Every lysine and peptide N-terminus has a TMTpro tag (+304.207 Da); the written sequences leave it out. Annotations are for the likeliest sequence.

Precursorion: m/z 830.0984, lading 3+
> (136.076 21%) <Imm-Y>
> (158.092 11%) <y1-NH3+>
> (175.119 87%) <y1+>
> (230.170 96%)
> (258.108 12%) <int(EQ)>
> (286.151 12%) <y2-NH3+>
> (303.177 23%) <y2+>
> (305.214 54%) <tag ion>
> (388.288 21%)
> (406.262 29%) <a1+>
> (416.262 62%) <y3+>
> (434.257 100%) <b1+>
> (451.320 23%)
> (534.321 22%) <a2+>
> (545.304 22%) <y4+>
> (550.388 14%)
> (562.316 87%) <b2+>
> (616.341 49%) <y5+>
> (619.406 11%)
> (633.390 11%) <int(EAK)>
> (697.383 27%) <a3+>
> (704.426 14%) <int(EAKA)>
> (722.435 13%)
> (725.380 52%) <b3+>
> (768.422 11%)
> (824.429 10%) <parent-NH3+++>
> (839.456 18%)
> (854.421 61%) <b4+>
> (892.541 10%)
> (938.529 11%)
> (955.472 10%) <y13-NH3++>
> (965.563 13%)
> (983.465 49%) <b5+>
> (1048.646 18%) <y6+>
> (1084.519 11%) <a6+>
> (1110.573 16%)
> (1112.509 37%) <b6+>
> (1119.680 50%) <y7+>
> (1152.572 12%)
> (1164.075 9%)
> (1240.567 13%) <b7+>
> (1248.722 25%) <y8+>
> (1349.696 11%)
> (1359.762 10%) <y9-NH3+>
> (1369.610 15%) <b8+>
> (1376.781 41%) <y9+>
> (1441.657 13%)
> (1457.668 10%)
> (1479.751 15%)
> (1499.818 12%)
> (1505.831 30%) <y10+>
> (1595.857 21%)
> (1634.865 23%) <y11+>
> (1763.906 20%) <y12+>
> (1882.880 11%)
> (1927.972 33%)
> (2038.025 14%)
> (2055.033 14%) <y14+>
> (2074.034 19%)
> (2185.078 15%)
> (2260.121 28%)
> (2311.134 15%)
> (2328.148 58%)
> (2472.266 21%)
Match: EQYEEEQEAKAELQR, almost certain
Theoretical neutral mass: 2487.2738 Da
Mass error: -0.2 ppm
Backbone bonds with an ion: 14 of 14

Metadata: The analysed material came from Mus musculus. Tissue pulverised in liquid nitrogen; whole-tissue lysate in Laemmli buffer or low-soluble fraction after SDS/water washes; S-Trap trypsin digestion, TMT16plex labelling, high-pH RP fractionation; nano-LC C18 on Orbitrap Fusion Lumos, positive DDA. Experimental condition: strain: C57BL/6J; genotype: wild type; mixed in run: ages 6, 15, 24 and 30 months. Proteolysis: trypsin. Acquired on Orbitrap Fusion Lumos.